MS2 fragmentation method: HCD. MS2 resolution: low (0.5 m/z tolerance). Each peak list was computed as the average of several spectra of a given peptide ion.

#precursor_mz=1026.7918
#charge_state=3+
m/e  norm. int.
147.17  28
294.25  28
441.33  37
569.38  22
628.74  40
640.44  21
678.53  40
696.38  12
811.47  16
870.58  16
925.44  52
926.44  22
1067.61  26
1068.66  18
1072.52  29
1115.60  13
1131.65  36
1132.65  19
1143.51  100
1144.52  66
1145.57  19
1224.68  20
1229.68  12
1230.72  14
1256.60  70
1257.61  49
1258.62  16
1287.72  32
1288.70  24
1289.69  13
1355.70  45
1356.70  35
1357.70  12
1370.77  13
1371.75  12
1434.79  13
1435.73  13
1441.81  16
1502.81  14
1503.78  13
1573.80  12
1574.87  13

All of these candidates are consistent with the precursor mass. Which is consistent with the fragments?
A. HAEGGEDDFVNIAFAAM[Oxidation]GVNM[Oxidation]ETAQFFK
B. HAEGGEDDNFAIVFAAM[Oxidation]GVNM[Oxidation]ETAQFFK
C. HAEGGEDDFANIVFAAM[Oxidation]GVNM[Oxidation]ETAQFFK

Option: B; peptide: HAEGGEDDNFAIVFAAM[Oxidation]GVNM[Oxidation]ETAQFFK.

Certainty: 99%
Peaks accounted for: 147.17 is y1+, 294.25 is y2+, 441.33 is y3+, 569.38 is y4+, 628.74 is b12++, 640.44 is y5+, 678.53 is b13++, 696.38 is b7+, 811.47 is b8+, 870.58 is y7+, 925.44 is b9+, 926.44 is b9+ isotope, 1072.52 is b10+, 1115.60 is a11+, 1131.65 is y9+, 1132.65 is y9+ isotope, 1143.51 is b11+, 1144.52 is b11+ isotope, 1230.72 is y10+, 1256.60 is b12+, 1257.61 is b12+ isotope, 1287.72 is y11+, 1288.70 is y11+ isotope, 1355.70 is b13+, 1356.70 is b13+ isotope, 1434.79 is y12+, 1435.73 is y26++, 1502.81 is b14+, 1503.78 is b14+ isotope, 1573.80 is b15+, 1574.87 is b15+ isotope